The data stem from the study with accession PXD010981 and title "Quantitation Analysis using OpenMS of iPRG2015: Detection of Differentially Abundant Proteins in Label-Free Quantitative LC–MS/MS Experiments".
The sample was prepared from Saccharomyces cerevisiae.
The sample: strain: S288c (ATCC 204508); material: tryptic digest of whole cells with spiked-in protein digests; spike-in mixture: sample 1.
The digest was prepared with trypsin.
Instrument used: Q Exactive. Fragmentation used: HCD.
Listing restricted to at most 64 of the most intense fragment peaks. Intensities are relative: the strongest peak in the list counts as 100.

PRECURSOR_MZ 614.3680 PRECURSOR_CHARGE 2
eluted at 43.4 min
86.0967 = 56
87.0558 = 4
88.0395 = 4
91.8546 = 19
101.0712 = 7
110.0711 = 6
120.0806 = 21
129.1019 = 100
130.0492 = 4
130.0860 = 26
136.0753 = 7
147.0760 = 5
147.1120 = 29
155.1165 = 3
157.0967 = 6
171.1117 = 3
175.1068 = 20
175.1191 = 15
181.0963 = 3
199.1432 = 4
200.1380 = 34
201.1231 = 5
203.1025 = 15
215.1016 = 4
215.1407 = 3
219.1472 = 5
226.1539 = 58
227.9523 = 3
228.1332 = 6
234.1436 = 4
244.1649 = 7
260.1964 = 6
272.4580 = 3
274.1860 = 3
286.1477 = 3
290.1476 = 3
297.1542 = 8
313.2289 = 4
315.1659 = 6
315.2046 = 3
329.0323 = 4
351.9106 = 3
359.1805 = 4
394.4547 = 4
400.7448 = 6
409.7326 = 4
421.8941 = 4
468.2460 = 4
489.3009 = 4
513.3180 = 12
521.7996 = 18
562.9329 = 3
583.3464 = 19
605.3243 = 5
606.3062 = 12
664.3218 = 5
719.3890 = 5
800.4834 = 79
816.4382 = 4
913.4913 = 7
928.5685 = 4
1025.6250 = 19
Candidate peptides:
1. TTPKPTLTQLK, 0.99
Modifications: none
Chemical formula: C55H98N14O17
Theoretical neutral mass: 1226.7234 Da
Protein match: Deadenylation-dependent mRNA-decapping factor PAT1 (PAT1, P25644)
Position in protein: 572-582
Protein's organism: Saccharomyces cerevisiae
Order not shown by the fragments: P5-L7, T8-Q9
Annotation:
86.0967 = 56 = imm L/I
87.0558 = 4 = n/a
88.0395 = 4 = n/a
91.8546 = 19 = n/a
101.0712 = 7 = imm Q
110.0711 = 6 = n/a
120.0806 = 21 = n/a
129.1019 = 100 = y1-H2O
130.0492 = 4 = n/a
130.0860 = 26 = y1-NH3
136.0753 = 7 = n/a
147.0760 = 5 = n/a
147.1120 = 29 = y1
155.1165 = 3 = n/a
157.0967 = 6 = n/a
171.1117 = 3 = n/a
175.1068 = 20 = a2
175.1191 = 15 = n/a
181.0963 = 3 = n/a
199.1432 = 4 = n/a
200.1380 = 34 = n/a
201.1231 = 5 = n/a
203.1025 = 15 = b2
215.1016 = 4 = n/a
215.1407 = 3 = n/a
219.1472 = 5 = n/a
226.1539 = 58 = n/a
227.9523 = 3 = n/a
228.1332 = 6 = n/a
234.1436 = 4 = n/a
244.1649 = 7 = n/a
260.1964 = 6 = y2
272.4580 = 3 = n/a
274.1860 = 3 = n/a
286.1477 = 3 = n/a
290.1476 = 3 = n/a
297.1542 = 8 = n/a
313.2289 = 4 = n/a
315.1659 = 6 = n/a
315.2046 = 3 = n/a
329.0323 = 4 = n/a
351.9106 = 3 = n/a
359.1805 = 4 = n/a
394.4547 = 4 = n/a
400.7448 = 6 = y7^2+
409.7326 = 4 = n/a
421.8941 = 4 = n/a
468.2460 = 4 = n/a
489.3009 = 4 = y4
513.3180 = 12 = y9^2+
521.7996 = 18 = n/a
562.9329 = 3 = n/a
583.3464 = 19 = n/a
605.3243 = 5 = n/a
606.3062 = 12 = n/a
664.3218 = 5 = n/a
719.3890 = 5 = n/a
800.4834 = 79 = y7
816.4382 = 4 = n/a
913.4913 = 7 = n/a
928.5685 = 4 = y8
1025.6250 = 19 = y9